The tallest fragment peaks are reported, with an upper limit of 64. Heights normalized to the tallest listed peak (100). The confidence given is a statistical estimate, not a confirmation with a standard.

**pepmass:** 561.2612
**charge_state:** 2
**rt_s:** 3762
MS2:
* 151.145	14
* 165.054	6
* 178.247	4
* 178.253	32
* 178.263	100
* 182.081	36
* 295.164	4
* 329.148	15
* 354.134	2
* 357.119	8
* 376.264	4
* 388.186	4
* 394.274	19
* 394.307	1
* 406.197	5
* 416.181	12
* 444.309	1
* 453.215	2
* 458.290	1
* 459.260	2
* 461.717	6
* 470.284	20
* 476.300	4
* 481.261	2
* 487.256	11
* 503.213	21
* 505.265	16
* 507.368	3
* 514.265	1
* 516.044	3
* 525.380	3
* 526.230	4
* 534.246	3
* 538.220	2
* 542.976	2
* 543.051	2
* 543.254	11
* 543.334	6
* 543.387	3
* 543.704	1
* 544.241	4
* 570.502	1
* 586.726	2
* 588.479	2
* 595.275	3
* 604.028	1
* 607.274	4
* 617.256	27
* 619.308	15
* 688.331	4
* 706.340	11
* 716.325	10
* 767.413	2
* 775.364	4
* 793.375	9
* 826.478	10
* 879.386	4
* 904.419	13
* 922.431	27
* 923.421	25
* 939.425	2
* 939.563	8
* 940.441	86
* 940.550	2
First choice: EIYVNSSFY, almost certain, 99%
Theoretical neutral mass: 1120.5077 Da
Error: +0.1 ppm
Matched intensity: 51%
Cleavages seen: 7 of 8
Organism: Homo sapiens
Measured neutral mass: 1120.508 Da
Order taken from the database: E1-I2
Explained peaks: 182.081 y(1); 329.148 y(2); 388.186 b(3)-18; 406.197 b(3); 416.181 y(3); 487.256 b(4)-18; 503.213 y(4); 505.265 b(4); 617.256 y(5); 619.308 b(5); 688.331 b(6)-18; 706.340 b(6); 716.325 y(6); 775.364 b(7)-18; 793.375 b(7); 879.386 y(7); 922.431 b(8)-18; 923.421 b(8)-17; 940.441 b(8)

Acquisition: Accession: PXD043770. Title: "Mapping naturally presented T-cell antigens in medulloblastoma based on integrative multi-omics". Species: Homo sapiens. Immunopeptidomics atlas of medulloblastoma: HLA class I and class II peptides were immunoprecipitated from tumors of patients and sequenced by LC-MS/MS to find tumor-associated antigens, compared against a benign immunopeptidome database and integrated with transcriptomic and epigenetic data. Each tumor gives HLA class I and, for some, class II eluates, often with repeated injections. No enzymatic digestion preceded the measurement of these peptides. Instrument: Orbitrap Fusion Lumos (fragmentation by CID).